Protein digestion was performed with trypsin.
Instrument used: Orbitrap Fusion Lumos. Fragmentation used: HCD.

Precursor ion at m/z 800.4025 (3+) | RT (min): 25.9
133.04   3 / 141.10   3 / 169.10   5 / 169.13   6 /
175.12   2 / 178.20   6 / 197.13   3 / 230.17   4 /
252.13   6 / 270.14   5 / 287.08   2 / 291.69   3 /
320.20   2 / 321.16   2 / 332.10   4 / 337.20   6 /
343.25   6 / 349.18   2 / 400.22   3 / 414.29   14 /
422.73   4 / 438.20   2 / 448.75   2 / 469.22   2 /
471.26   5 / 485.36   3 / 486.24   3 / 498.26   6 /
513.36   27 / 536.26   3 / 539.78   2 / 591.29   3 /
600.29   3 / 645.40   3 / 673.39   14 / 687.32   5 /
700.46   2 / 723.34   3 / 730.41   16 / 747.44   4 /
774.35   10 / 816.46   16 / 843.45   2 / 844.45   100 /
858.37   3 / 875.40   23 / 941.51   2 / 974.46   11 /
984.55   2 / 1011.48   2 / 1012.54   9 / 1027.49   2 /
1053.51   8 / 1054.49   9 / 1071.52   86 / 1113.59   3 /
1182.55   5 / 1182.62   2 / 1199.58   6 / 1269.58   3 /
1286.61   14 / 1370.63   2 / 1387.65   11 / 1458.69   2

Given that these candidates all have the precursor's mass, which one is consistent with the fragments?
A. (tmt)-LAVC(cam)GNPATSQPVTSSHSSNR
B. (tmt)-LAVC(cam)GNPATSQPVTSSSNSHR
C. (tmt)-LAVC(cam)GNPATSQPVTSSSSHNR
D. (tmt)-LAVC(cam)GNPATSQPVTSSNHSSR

Answer: D
The b and y ions that match come to 22 for A, 22 for B, 22 for C and 24 for D.

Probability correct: 99%
Ion assignments: C(cam) immonium 133.04, internal PA-CO 141.10, internal PA 169.10, internal PV-CO 169.13, y1 175.12, internal PV 197.13, intact tag 230.17, internal PAT-H2O 252.13, internal PAT 270.14, internal C(cam)GN 332.10, b1 343.25, y3 349.18, b2 414.29, y8++ 438.20, y4-NH3 469.22, a3 485.36, y4 486.24, b3 513.36, y10++ 536.26, y11-H2O++ 591.29, y5 600.29, a4 645.40, b4 673.39, y6 687.32, b5 730.41, y7 774.35, a6 816.46, b6 844.45, y8-NH3 858.37, y8 875.40, b7 941.51, y9 974.46, a8 984.55, b8 1012.54, y10-H2O 1053.51, y10-NH3 1054.49, y10 1071.52, b9 1113.59, y11-NH3 1182.55, b10-H2O 1182.62, y11 1199.58, y12-NH3 1269.58, y12 1286.61, y13-NH3 1370.63, y13 1387.65, y14 1458.69